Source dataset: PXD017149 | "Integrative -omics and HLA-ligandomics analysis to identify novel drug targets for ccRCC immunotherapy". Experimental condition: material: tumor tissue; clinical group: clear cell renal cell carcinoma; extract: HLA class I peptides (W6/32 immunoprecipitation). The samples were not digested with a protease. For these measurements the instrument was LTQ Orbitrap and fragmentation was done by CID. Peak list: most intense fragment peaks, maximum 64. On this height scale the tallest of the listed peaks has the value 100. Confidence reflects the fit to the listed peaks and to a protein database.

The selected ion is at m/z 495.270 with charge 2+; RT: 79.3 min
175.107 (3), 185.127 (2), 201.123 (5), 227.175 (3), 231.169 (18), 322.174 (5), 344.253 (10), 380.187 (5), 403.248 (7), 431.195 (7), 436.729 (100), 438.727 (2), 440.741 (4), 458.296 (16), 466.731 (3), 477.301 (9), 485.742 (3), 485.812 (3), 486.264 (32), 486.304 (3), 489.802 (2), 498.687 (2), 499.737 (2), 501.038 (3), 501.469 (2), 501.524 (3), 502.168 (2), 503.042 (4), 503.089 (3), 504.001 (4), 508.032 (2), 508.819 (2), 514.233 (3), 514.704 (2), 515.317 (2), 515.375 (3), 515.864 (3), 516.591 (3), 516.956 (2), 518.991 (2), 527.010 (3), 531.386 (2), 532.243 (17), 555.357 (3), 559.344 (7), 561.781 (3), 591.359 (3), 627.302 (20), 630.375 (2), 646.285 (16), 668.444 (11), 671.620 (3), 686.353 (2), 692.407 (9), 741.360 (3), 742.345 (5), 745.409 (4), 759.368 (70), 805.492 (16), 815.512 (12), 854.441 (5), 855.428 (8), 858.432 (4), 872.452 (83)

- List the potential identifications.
  1. IMDATNILV | 0.99

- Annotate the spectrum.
    231.17 y2
  344.25 y3
  458.30 y4
  559.34 y5
  630.38 y6
  745.41 y7
  431.20 b4
  532.24 b5
  646.29 b6
  759.37 b7
  872.45 b8
  858.43 y8-H2O
  514.23 b5-H2O
  741.36 b7-H2O
  742.35 b7-NH3
  854.44 b8-H2O
  855.43 b8-NH3
  486.26 prec-H2O^2
  227.18 int IL

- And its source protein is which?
  Signal transducer and activator of transcription 3 (STAT3, P40763), residues 659 to 667.